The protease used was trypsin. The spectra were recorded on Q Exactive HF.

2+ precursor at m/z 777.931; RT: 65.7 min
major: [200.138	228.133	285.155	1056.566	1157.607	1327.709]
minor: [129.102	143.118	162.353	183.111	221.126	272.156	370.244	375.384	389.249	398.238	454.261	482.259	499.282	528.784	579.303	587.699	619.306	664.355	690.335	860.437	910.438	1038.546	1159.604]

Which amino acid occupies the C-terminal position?
Residue: lysine (K).

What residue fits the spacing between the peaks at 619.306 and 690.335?
The gap equals 71.029 and corresponds to alanine (A), which has a residue mass of 71.037.

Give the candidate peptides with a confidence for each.
  NLGITPVGIADDNKK - 0.99

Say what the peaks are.
y10 (1056.566) | b3 (285.155) | b2 (228.133) | y11 (1157.607) | a2 (200.138) | y13 (1327.709) | y8 (860.437) | y1-H2O (129.102) | y10^2 (528.784) | y11^2 (579.303) | y6 (690.335) | b5 (499.282) | y3 (389.249) | y10-H2O (1038.546) | y5 (619.306) | b5-NH3 (482.259) | b4 (398.238) | y13^2 (664.355) | a4 (370.244)

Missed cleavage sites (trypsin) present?
1 skipped, after K14.

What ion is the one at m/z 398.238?
Peak at m/z 398.238, assigned b4: the first 4 residues (NLGI), charge 1+.

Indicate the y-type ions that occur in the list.
y3, y5, y6, y8, y10, y11 and y13.

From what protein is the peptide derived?
Iron-dicitrate ABC transporter (Binding lipoprotein) (BATR1942_01345, A0ABM5LTP1), residues 76 to 90.